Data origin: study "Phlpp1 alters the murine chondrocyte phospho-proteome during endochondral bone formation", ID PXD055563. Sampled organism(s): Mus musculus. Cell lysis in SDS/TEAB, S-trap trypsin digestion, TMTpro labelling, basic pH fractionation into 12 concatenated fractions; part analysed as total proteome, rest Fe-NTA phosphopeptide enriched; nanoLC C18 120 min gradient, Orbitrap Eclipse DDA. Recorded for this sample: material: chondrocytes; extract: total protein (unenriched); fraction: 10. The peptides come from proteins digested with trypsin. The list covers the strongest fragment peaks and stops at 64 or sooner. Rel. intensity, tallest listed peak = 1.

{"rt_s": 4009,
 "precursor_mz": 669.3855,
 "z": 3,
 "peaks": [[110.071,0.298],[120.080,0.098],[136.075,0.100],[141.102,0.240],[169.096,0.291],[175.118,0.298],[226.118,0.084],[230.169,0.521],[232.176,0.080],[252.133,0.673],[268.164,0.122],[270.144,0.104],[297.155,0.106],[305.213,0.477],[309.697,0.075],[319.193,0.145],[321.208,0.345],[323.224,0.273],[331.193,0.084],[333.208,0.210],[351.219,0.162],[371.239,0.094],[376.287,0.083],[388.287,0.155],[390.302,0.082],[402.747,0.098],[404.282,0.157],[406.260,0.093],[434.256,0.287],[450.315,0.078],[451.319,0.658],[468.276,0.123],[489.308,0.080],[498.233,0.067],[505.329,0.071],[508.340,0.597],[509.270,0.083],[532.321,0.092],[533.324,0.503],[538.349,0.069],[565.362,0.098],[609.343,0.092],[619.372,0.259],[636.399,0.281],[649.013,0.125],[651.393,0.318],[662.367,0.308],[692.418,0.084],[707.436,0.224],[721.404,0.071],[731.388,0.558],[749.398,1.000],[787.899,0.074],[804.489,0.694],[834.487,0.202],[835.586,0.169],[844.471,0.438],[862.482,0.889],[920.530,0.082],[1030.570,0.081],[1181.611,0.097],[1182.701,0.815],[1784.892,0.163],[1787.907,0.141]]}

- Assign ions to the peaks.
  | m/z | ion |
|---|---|
| 141.102 | int PA-CO |
| 169.096 | int PA |
| 252.133 | int PAT-H2O |
| 270.144 | int PAT |
| 297.155 | int PAQ |
| 305.213 | whole tag |
| 402.747 | y5^2+ |
| 406.260 | a1 |
| 434.256 | b1 |
| 451.319 | y1 |
| 505.329 | a2 |
| 508.340 | y2 |
| 509.270 | int PATAPA |
| 533.324 | b2 |
| 619.372 | y3-NH3 |
| 636.399 | y3 |
| 662.367 | b3 |
| 707.436 | y4 |
| 721.404 | a4 |
| 731.388 | b4-H2O |
| 749.398 | b4 |
| 804.489 | y5 |
| 834.487 | a5 |
| 844.471 | b5-H2O |
| 862.482 | b5 |
| 1030.570 | b7 |

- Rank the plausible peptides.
  [TMTpro]-EVESLPATAPAQGK[TMTpro], 0.99